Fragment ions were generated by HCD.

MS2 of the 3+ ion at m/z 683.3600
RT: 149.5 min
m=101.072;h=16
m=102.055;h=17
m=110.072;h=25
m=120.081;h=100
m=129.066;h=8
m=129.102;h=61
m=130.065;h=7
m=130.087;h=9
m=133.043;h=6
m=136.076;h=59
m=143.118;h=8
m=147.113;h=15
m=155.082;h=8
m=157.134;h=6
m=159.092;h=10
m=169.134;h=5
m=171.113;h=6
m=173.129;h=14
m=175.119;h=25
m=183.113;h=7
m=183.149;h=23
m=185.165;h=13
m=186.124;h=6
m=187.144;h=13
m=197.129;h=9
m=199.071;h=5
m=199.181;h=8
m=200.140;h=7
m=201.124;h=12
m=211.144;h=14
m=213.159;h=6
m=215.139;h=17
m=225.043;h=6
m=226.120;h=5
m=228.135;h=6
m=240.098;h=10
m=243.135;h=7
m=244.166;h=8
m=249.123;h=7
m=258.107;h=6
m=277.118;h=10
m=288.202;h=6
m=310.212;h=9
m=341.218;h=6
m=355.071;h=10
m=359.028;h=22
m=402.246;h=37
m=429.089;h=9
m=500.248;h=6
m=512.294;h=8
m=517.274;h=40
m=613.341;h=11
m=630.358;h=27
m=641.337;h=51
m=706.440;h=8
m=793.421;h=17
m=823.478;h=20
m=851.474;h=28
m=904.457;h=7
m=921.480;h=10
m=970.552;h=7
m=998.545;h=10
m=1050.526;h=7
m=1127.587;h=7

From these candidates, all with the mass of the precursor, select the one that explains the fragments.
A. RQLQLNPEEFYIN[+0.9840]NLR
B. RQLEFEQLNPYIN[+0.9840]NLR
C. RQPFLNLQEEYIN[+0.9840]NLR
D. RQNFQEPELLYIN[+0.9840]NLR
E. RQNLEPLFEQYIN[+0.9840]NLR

E. Matched b and y ions: 6 for A, 6 for B, 6 for C, 6 for D and 13 for E.

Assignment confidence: 0.95
Matched peaks:
imm(Q): 101.072
imm(E): 102.055
imm(F): 120.081
imm(Y): 136.076
y(1): 175.119
PL-CO internal: 183.149
NL-CO internal: 200.140
PL internal: 211.144
LE-CO internal: 215.139
NL internal: 228.135
EQ-H2O internal: 240.098
LE internal: 243.135
FE-CO internal: 249.123
EQ internal: 258.107
FE internal: 277.118
y(2): 288.202
y(3): 402.246
y(4)-NH3: 500.248
b(4): 512.294
y(4): 517.274
a(5): 613.341
y(5): 630.358
b(5): 641.337
y(6): 793.421
a(7): 823.478
b(7): 851.474
y(7)-NH3: 904.457
y(7): 921.480
a(8): 970.552
b(8): 998.545
y(8): 1050.526
b(9): 1127.587